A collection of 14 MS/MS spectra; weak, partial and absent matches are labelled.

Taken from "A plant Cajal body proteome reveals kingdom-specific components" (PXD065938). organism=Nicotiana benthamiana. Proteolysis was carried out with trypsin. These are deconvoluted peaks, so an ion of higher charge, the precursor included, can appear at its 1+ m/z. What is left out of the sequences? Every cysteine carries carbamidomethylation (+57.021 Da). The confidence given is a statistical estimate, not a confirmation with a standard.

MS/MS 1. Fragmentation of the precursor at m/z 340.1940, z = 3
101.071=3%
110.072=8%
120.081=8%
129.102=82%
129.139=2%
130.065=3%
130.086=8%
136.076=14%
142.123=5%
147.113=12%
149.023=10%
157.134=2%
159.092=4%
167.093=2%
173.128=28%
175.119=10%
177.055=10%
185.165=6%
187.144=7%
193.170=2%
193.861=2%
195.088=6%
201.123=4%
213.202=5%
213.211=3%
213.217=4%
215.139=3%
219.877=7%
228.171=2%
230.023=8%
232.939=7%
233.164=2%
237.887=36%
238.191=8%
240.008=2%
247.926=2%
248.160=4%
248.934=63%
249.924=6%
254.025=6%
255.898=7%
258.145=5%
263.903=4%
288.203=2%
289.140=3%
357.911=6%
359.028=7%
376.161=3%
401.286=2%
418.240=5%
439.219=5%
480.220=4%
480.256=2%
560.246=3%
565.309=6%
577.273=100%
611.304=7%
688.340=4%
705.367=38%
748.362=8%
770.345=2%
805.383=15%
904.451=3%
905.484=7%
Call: ITVKPSW(+31.99)R
ID confidence: high
Share of listed intensity explained: 29% | Cleavages seen: 6 of 7
Peak identities: y1 at 175.119, y3 at 480.220, y4 at 577.273, y4²⁺ at 289.140, y5 at 705.367, y7 at 905.484, b2 at 215.139, y2-NH3 at 376.161, y4-NH3 at 560.246, y5-NH3 at 688.340, a2 at 187.144, imm. W at 159.092

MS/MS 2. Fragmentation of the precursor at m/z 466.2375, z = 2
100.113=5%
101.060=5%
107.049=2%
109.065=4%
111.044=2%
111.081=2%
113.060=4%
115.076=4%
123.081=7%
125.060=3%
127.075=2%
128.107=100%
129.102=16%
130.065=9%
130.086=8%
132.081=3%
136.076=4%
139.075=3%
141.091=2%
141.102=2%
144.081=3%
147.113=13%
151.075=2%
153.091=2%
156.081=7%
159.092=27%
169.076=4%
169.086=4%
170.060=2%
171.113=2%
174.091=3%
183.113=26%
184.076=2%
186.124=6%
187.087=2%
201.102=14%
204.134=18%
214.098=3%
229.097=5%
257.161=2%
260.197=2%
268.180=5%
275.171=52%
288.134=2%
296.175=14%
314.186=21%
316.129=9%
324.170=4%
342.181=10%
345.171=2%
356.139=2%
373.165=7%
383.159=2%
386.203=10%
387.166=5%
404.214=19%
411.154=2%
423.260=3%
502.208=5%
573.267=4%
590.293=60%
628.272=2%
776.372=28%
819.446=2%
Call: (+42.01)-IWWEAGK
ID confidence: high
Share of listed intensity explained: 71% | Cleavages seen: 6 of 6
Peak identities: y1 at 147.113, y2 at 204.134, y3 at 275.171, y4 at 404.214, y5 at 590.293, y6 at 776.372, b2 at 342.181, y1-H2O at 129.102, y1-NH3 at 130.086, y2-H2O at 186.124, y3-H2O at 257.161, y4-H2O at 386.203, y5-NH3 at 573.267, b2-H2O at 324.170, a1 at 128.107, a2 at 314.186, internal WE-CO at 288.134, internal WE at 316.129, internal WW-CO at 345.171, internal WW at 373.165, internal WEA at 387.166, internal WWE at 502.208, imm. W at 159.092

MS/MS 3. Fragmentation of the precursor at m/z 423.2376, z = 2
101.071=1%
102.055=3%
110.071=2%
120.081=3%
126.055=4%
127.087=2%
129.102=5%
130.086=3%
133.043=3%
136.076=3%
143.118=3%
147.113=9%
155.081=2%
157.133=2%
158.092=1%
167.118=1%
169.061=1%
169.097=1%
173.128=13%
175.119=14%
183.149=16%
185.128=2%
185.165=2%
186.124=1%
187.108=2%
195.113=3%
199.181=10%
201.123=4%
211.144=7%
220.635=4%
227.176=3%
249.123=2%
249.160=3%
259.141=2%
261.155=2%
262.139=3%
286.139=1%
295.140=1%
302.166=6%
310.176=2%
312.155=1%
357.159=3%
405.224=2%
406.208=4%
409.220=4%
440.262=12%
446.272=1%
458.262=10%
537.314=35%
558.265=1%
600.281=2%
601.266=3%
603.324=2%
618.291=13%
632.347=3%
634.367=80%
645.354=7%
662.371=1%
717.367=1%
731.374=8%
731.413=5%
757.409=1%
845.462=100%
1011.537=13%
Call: ILCPVDK with an M+1 precursor
ID confidence: high
Share of listed intensity explained: 16% | Cleavages seen: 5 of 6
Peak identities: y1 at 147.113, y2 at 262.139, y4 at 458.262, y5 at 618.291, y6 at 731.374, b2 at 227.176, y1-H2O at 129.102, y1-NH3 at 130.086, y5-H2O at 600.281, y5-NH3 at 601.266, a2 at 199.181, imm. C(cam) at 133.043

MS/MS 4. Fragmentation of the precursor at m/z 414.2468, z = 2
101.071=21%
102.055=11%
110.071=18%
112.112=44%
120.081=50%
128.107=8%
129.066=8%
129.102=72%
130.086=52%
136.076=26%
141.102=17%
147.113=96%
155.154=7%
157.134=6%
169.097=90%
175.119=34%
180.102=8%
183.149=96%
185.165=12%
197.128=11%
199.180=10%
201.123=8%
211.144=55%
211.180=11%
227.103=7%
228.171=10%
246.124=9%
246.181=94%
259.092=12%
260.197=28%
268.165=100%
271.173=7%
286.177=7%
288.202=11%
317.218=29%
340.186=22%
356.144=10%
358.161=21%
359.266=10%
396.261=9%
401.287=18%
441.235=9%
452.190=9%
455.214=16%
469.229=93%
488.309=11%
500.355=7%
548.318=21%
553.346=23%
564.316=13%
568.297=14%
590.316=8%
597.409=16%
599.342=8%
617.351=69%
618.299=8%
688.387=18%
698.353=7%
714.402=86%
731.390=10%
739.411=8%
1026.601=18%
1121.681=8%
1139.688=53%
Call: (+26.02)-LAEEVLK
ID confidence: high
Share of listed intensity explained: 43% | Cleavages seen: 6 of 6
Peak identities: y1 at 147.113, y2 at 260.197, y3 at 359.266, y4 at 488.309, y5 at 617.351, y6 at 688.387, b2 at 211.144, b3 at 340.186, b4 at 469.229, b5 at 568.297, y1-H2O at 129.102, y1-NH3 at 130.086, y5-H2O at 599.342, a1 at 112.112, a2 at 183.149, a4 at 441.235, internal EEV at 358.161, imm. E at 102.055

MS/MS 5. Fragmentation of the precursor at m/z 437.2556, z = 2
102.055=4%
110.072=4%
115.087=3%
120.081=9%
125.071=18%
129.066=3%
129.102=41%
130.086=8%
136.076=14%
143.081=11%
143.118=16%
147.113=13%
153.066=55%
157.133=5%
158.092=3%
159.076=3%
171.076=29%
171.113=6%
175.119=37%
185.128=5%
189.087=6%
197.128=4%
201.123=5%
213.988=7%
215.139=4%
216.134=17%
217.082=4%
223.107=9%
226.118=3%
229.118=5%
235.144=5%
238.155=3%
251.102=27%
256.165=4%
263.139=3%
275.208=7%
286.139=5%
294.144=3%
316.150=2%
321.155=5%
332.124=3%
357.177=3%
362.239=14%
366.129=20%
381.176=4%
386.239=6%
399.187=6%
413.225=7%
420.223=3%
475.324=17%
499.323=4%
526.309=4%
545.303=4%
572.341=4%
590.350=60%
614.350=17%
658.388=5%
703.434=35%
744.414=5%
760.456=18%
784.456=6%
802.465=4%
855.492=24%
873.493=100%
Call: (+42.01)-AGIDLSKK
ID confidence: moderate
Peak identities: y1 at 147.113, y2 at 275.208, y3 at 362.239, y4 at 475.324, y5 at 590.350, y6 at 703.434, y7 at 760.456, b2 at 171.076, b4 at 399.187, y1-H2O at 129.102, y1-NH3 at 130.086, y5-H2O at 572.341, b2-H2O at 153.066, b4-H2O at 381.176, a2 at 143.081, a3 at 256.165, internal GID at 286.139, internal DLS at 316.150

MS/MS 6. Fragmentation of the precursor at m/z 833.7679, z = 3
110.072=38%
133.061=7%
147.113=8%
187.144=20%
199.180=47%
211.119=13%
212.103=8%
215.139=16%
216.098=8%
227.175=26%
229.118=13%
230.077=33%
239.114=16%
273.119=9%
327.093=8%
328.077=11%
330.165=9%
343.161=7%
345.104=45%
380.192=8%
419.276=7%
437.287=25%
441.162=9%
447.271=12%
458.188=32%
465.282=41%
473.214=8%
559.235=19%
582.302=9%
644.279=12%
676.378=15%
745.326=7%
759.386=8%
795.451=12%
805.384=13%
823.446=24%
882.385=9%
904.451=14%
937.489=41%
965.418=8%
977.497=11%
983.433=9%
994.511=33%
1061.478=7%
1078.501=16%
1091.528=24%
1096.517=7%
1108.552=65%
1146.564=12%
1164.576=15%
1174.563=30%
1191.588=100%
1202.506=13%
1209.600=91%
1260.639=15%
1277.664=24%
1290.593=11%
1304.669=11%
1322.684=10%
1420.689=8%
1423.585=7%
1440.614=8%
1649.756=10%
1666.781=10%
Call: IITHPNFNGNTLDNDIM(+15.99)LIKLS
ID confidence: high
Share of listed intensity explained: 73% | Cleavages seen: 10 of 21
Peak identities: b2 at 227.175, b4 at 465.282, b6 at 676.378, b7 at 823.446, b8 at 937.489, b9 at 994.511, b10 at 1108.552, b11 at 1209.600, b12 at 1322.684, b15 at 1666.781, b4-H2O at 447.271, b10-NH3 at 1091.528, b11-H2O at 1191.588, b12-H2O at 1304.669, b13-NH3 at 1420.689, b15-NH3 at 1649.756, a2 at 199.180, a4 at 437.287, a7 at 795.451, internal IT-CO at 187.144, internal TH-CO at 211.119, internal PN at 212.103, internal IT at 215.139, internal NT at 216.098, internal LD at 229.118, internal DN at 230.077, internal TH at 239.114, internal GNT at 273.119, internal TLD at 330.165, internal LDN at 343.161, internal DND at 345.104, internal LDND at 458.188, internal PNFN at 473.214, internal PNFNGN at 644.279, imm. H at 110.072

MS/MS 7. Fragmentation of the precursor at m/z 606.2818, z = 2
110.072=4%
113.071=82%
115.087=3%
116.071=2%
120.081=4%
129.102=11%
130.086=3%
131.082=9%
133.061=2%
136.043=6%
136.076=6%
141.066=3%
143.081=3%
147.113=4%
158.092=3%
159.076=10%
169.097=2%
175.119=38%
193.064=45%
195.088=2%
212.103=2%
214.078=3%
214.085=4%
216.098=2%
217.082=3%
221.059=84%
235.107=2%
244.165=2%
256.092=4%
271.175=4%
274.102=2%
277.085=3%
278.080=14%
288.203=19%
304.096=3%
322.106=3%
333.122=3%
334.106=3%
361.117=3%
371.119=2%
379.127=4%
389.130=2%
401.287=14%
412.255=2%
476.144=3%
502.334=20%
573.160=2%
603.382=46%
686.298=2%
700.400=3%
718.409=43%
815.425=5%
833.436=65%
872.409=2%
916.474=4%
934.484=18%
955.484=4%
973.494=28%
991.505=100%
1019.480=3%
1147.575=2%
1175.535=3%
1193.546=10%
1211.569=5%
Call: GM(+31.99)GTDDTTLIR
ID confidence: high
Share of listed intensity explained: 75% | Cleavages seen: 9 of 10
Peak identities: y1 at 175.119, y2 at 288.203, y3 at 401.287, y4 at 502.334, y5 at 603.382, y6 at 718.409, y7 at 833.436, y8 at 934.484, y9 at 991.505, b2 at 221.059, b3 at 278.080, b4 at 379.127, y1-NH3 at 158.092, y2-NH3 at 271.175, y6-H2O at 700.400, y7-H2O at 815.425, y8-H2O at 916.474, y9-H2O at 973.494, b4-H2O at 361.117, b5-H2O at 476.144, a2 at 193.064, internal GT-CO at 131.082, internal GT-H2O at 141.066, internal GT at 159.076, internal TD at 217.082, internal GTD-H2O at 256.092, internal GTD at 274.102, internal M(+31.99)GT-H2O at 304.096, internal M(+31.99)GT at 322.106, internal GTDD at 389.130

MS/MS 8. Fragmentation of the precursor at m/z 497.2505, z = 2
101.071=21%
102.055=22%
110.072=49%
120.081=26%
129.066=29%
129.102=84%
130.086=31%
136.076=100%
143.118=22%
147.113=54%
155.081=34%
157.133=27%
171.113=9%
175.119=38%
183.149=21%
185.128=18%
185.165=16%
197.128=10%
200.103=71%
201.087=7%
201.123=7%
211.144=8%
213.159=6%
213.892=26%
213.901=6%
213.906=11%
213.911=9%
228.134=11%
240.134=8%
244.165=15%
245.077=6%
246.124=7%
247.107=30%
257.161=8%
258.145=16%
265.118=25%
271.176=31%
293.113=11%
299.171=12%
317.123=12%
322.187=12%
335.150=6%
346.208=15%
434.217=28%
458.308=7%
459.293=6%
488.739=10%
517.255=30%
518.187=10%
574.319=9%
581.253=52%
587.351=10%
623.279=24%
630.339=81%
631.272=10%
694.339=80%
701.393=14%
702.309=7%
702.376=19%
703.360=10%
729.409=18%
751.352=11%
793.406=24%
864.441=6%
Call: AGAVLM(+15.99)VCR with an M+1 precursor
ID confidence: high
Share of listed intensity explained: 37% | Cleavages seen: 7 of 8
Peak identities: y1 at 175.119, y2 at 335.150, y3 at 434.217, y4 at 581.253, y5 at 694.339, y6 at 793.406, y7 at 864.441, b2 at 129.066, b3 at 200.103, b4 at 299.171, y4-CH4SO at 517.255, y5-CH4SO at 630.339, y6-CH4SO at 729.409, a2 at 101.071, a4 at 271.176, internal GAV at 228.134

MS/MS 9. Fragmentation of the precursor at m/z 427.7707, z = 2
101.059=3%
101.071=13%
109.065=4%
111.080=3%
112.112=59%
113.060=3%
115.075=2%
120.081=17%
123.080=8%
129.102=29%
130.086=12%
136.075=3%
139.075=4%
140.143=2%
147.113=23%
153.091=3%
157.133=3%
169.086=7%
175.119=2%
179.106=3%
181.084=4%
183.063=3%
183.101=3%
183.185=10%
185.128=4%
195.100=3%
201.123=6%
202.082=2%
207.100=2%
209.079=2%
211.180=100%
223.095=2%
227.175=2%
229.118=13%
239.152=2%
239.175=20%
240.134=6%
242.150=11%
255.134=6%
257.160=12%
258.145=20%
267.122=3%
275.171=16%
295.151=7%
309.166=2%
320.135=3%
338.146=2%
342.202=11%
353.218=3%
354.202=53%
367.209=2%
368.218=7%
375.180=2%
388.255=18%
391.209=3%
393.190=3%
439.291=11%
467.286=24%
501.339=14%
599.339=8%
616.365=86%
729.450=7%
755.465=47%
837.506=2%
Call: (+26.02)-VLDILQK
ID confidence: low
Next best: (+26.02)-VIDLLQK - low
Peak identities, assuming the first: y1 at 147.113, y2 at 275.171, y3 at 388.255, y4 at 501.339, y5 at 616.365, y6 at 729.450, b2 at 239.175, b3 at 354.202, b4 at 467.286, y1-H2O at 129.102, y1-NH3 at 130.086, y2-H2O at 257.160, y2-NH3 at 258.145, y5-NH3 at 599.339, a2 at 211.180, a4 at 439.291, internal LD-CO at 201.123, internal IL at 227.175, internal LD at 229.118, internal LQ at 242.150, internal LDI at 342.202, imm. Q at 101.071

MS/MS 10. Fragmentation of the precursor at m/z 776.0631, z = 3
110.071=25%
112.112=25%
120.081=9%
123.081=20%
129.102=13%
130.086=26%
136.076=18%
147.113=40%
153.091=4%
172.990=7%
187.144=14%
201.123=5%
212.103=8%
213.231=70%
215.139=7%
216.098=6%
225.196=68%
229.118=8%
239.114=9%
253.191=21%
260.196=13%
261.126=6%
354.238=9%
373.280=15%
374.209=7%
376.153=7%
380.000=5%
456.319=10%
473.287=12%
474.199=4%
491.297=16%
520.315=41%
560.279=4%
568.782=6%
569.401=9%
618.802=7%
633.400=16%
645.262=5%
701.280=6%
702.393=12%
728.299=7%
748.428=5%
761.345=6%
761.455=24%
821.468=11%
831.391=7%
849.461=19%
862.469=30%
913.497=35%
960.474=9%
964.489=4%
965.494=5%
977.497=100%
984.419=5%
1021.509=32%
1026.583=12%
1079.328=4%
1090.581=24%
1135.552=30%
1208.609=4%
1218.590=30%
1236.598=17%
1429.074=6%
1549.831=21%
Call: not identified

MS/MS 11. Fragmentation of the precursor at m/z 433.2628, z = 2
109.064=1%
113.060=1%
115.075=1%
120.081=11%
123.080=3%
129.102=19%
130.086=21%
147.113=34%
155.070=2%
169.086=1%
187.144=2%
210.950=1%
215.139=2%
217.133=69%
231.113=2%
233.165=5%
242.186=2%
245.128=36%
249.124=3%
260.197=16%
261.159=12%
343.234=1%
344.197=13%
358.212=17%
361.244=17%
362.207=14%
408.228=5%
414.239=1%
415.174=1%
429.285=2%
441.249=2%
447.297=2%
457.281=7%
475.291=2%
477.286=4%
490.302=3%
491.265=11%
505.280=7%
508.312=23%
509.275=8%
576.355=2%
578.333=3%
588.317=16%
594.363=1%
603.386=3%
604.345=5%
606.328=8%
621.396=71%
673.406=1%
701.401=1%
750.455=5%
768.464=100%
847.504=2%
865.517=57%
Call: PFLFTIK
ID confidence: very high
Share of listed intensity explained: 93% | Cleavages seen: 6 of 6
Peak identities: y1 at 147.113, y2 at 260.197, y3 at 361.244, y4 at 508.312, y5 at 621.396, y6 at 768.464, b2 at 245.128, b3 at 358.212, b4 at 505.280, b5 at 606.328, y1-H2O at 129.102, y1-NH3 at 130.086, y2-H2O at 242.186, y3-H2O at 343.234, y4-H2O at 490.302, y5-H2O at 603.386, y6-H2O at 750.455, b5-H2O at 588.317, b6-H2O at 701.401, a2 at 217.133, a4 at 477.286, a5 at 578.333, parent at 865.517, internal TI-CO at 187.144, internal TI at 215.139, internal FT-H2O at 231.113, internal FL-CO at 233.165, internal FT at 249.124, internal FL at 261.159, internal LFT-H2O at 344.197, internal LFT at 362.207, internal FLF at 408.228, internal LFTI at 475.291, internal FLFT at 509.275, imm. F at 120.081

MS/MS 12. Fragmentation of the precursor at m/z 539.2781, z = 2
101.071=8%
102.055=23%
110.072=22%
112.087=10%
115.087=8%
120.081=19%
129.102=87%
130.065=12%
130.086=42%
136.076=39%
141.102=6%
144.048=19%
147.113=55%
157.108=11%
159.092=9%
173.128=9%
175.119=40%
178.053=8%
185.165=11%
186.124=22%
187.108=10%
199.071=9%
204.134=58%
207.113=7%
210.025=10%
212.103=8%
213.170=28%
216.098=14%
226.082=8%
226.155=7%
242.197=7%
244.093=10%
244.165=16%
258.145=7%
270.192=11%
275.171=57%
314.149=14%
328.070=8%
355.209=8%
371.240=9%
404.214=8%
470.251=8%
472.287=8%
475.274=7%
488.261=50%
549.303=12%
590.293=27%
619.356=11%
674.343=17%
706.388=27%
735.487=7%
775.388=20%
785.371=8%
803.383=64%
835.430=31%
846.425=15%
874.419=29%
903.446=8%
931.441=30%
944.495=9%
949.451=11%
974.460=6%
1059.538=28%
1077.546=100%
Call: RIW(+31.99)WEAGK
ID confidence: high
Share of listed intensity explained: 60% | Cleavages seen: 6 of 7
Peak identities: y1 at 147.113, y2 at 204.134, y3 at 275.171, y4 at 404.214, y5 at 590.293, b2 at 270.192, b3 at 488.261, b4 at 674.343, b5 at 803.383, b6 at 874.419, b7 at 931.441, y1-H2O at 129.102, y1-NH3 at 130.086, y2-H2O at 186.124, y2-NH3 at 187.108, y3-NH3 at 258.145, b3-H2O at 470.251, b5-H2O at 785.371, a2 at 242.197, a5 at 775.388, a6 at 846.425, a7 at 903.446, parent at 1077.546, imm. E at 102.055, imm. R-NH3 at 112.087, imm. W at 159.092

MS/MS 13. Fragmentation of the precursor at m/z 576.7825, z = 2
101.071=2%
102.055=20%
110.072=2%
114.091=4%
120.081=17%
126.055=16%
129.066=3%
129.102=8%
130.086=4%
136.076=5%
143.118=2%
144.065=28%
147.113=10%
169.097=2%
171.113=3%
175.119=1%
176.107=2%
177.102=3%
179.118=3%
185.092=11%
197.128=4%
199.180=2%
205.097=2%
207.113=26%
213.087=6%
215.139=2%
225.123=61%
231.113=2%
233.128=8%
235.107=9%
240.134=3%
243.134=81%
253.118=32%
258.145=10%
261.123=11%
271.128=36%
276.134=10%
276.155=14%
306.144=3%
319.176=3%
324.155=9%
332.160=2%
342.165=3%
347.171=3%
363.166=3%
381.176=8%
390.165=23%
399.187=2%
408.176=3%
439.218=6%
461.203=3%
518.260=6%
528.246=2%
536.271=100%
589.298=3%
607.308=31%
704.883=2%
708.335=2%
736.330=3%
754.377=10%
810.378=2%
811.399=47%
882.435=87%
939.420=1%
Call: (+42.01)-EVAGFAPYEK
ID confidence: low
Peak identities: y1 at 147.113, y2 at 276.155, y3 at 439.218, y4 at 536.271, y5 at 607.308, y6 at 754.377, y7 at 811.399, y8 at 882.435, b2 at 271.128, b3 at 342.165, b4 at 399.187, y1-H2O at 129.102, y1-NH3 at 130.086, y2-H2O at 258.145, y4-H2O at 518.260, y5-H2O at 589.298, b2-H2O at 253.118, b3-H2O at 324.155, b4-H2O at 381.176, b5-H2O at 528.246, a1 at 144.065, a2 at 243.134, internal AG-CO at 101.071, internal AG at 129.066, internal VA-CO at 143.118, internal AP at 169.097, internal VA at 171.113, internal GF-CO at 177.102, internal GF at 205.097, internal PY-CO at 233.128, internal PY at 261.123, internal AGF at 276.134, internal APY at 332.160, internal AGFA at 347.171, internal PYE at 390.165, internal APYE at 461.203, imm. E at 102.055, imm. F at 120.081, imm. Y at 136.076

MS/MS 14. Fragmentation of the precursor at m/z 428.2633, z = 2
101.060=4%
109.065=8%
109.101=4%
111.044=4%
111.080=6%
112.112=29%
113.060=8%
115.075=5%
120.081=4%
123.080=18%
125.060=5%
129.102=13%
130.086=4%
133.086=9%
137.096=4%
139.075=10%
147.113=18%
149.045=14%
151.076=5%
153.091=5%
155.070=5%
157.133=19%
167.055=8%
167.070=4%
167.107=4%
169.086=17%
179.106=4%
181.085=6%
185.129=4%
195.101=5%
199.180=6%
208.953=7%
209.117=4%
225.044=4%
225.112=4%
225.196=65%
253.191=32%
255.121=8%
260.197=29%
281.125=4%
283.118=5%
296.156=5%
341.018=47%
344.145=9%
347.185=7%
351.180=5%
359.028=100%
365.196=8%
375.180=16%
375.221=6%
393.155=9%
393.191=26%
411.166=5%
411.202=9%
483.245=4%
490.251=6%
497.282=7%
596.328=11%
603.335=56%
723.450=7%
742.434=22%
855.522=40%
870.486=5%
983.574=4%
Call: (+26.02)-LLLDDLK
ID confidence: very low
Next best: (+26.02)-LILDDLK - very low; (+26.02)-LLLDDIK - very low; (+26.02)-LLIDDLK - very low
Peak identities, assuming the first: y1 at 147.113, y2 at 260.197, y3 at 375.221, y4 at 490.251, y5 at 603.335, b2 at 253.191, b5 at 596.328, y1-H2O at 129.102, y1-NH3 at 130.086, a1 at 112.112, a2 at 225.196, parent at 855.522, internal LDD at 344.145